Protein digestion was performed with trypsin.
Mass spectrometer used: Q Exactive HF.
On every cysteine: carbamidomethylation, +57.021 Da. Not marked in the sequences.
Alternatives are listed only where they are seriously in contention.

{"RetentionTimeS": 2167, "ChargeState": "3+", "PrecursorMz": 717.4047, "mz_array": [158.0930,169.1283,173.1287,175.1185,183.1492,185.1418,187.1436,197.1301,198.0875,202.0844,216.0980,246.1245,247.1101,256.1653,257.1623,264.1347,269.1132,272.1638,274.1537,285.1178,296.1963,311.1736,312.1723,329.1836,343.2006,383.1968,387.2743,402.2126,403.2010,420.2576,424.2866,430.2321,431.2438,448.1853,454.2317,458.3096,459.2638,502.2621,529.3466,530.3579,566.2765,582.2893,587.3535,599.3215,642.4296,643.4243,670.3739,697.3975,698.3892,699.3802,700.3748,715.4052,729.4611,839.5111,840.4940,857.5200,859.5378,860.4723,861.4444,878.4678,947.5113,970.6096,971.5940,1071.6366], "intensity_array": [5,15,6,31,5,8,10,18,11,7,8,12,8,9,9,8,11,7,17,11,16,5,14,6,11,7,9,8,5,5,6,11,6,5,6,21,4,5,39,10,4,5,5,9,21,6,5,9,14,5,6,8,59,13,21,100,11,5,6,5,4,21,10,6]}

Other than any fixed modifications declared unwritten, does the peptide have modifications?
No modification to report.

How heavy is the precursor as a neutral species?
2149.192 Da. Working: subtract the proton mass 1.00728 from the m/z, then multiply by 3.

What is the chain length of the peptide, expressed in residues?
19 residues in total.

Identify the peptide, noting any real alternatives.
1. QYKPVVYSNTIQSLAAIVR (99%)

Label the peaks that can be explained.
158.0930 → y1-NH3
175.1185 → y1
197.1301 → internal-PV
198.0875 → internal-NT-H2O
216.0980 → internal-NT
256.1653 → internal-LAA
257.1623 → y2-NH3
264.1347 → a2
296.1963 → internal-PVV
311.1736 → internal-NTI-H2O
329.1836 → internal-NTI
387.2743 → y3
402.2126 → b3-H2O
403.2010 → b3-NH3
420.2576 → y8-H2O++
430.2321 → internal-TIQS
458.3096 → y4
529.3466 → y5
582.2893 → b10-NH3++
599.3215 → b5-NH3
642.4296 → y6
697.3975 → b6-H2O
698.3892 → b6-NH3
715.4052 → b6
729.4611 → y7
839.5111 → y8-H2O
840.4940 → y8-NH3
857.5200 → y8
860.4723 → b7-H2O
861.4444 → b7-NH3
878.4678 → b7
947.5113 → b8-H2O
970.6096 → y9
1071.6366 → y10

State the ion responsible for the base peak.
The peak at m/z 857.5200 is the ion y8, which here means the last 8 residues (QSLAAIVR), charge 1+.

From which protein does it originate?
Guanine nucleotide-binding protein G(o) subunit alpha (Gnao1, P18872), residues 68 to 86.